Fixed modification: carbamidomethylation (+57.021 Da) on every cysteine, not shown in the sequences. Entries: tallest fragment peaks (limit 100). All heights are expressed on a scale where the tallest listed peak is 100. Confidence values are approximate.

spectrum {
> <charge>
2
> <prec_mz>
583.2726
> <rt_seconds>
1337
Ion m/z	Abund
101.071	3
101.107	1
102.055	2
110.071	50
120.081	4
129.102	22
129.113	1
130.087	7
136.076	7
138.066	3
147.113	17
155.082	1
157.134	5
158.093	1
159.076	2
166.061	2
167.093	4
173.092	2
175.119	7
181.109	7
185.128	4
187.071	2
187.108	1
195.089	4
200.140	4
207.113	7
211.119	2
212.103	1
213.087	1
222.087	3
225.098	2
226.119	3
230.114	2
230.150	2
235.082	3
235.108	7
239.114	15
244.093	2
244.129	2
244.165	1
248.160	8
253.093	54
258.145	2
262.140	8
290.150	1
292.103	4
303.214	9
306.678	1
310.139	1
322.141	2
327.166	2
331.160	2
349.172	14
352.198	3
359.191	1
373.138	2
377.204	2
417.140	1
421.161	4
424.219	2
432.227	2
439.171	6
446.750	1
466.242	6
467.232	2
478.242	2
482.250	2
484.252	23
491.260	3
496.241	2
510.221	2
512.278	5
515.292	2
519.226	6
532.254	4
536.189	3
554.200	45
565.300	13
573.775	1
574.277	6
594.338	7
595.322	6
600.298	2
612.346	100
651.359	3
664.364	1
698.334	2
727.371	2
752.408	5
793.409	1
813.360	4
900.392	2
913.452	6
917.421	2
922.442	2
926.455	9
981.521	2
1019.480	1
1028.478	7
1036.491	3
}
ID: HDWDPPDRK, near certain
Calculated mass: 1164.5312 Da; Mass error: -0.5 ppm; Backbone bonds with an ion: 7 of 8; Precursor neutral mass: 1164.531 Da; Residues the ladder does not order: P6-D7
Peak identities:
y5 612.346
b2 253.093
H immonium 110.071
b4 554.200
y1-H2O 129.102
y1 147.113
y2 303.214
y1-NH3 130.087
y5-H2O 594.338
y8 1028.478
int PPDR 466.242
y5-NH3 595.322
b3 439.171
y7 913.452
b3-H2O 421.161
b2-H2O 235.082
b4-H2O 536.189
y6 727.371
y4 515.292
b8++ 510.221
a2 225.098
int DP 213.087
y5++ 306.678
K immonium 101.107
int DWD 417.140
R immonium 129.113
int DPP 310.139

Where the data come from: Species listed for the study: Homo sapiens and Mus musculus. Sample conditions: material: pancreatic islets. Protease for the digest: trypsin. The spectra come from Q Exactive, and fragmentation was by HCD.